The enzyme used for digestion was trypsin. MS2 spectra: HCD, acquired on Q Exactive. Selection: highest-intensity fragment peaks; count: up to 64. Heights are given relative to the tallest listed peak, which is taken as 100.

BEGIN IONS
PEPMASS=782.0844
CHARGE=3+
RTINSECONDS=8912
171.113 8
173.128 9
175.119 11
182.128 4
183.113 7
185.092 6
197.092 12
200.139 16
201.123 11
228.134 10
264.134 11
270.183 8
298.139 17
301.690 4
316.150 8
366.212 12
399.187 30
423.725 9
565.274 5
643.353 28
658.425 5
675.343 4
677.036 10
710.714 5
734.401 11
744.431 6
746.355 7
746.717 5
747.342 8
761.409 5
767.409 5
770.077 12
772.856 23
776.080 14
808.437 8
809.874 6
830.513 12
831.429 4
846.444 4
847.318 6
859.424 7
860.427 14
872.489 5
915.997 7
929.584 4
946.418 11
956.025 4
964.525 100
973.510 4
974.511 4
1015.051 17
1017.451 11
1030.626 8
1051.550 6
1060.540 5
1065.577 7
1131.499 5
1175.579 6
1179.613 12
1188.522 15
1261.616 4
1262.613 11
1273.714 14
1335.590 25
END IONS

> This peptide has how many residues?
Number of residues: 21.

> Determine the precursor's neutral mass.
Subtract 1.00728 from the m/z and multiply the result by 3: 2343.231 Da.

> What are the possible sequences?
[+42.0106]-TATTPSKETILVVDDEASIRR (confident)

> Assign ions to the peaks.
y1+ at 175.12, b2-H2O+ at 197.09, b3-H2O+ at 298.14, y5++ at 301.69, b3+ at 316.15, y6++ at 366.21, b4-H2O+ at 399.19, y7++ at 423.73, y18+++ at 677.04, y19+++ at 710.71, y20+++ at 734.40, p-H2O+++ at 776.08, y14++ at 808.44, y7+ at 846.44, y15++ at 872.49, y16++ at 916.00, y17++ at 964.53, y18++ at 1015.05, y9+ at 1060.54, y19++ at 1065.58